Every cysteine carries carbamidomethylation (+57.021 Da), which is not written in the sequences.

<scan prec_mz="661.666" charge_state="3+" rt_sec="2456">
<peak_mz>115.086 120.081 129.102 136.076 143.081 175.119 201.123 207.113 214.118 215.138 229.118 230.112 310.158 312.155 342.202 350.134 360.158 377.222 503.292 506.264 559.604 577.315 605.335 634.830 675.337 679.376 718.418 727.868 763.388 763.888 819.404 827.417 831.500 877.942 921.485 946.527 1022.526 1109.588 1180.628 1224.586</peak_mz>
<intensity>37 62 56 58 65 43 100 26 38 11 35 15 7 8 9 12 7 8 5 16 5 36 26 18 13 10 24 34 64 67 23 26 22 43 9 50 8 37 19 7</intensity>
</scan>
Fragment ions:
- immonium F, 120.081
- immonium Y, 136.076
- y1, 175.119
- a2, 201.123
- LT internal, 215.138
- b2, 229.118
- TQ internal, 230.112
- b3-H2O, 312.155
- y8^2+, 577.315
- y9^2+, 634.830
- y10^2+, 727.868
- y11^2+, 763.388
- y11^2+ iso1, 763.888
- y12^2+, 827.417
- y13^2+, 877.942
Suggested sequence: DLTQAWDLYYHVFRR
Certainty: 99%
Other candidates: -
PTMs: none
Matched intensity: 54%
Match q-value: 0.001
From protein: Serine/threonine-protein kinase mTOR (MTOR, P42345)

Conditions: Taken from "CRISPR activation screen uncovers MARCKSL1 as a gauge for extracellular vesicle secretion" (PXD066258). The material is from Homo sapiens. The study asks how cells balance plasma membrane budding and late endosome fusion in extracellular vesicle release, following up a CRISPRa screen that identified MARCKSL1 as a regulator of CD63 surface display. These runs are gel bands from TurboID proximity biotinylation pull-downs used to find MARCKSL1 interaction partners in human cells. The peptides result from digestion with trypsin. Fragmentation mode: HCD.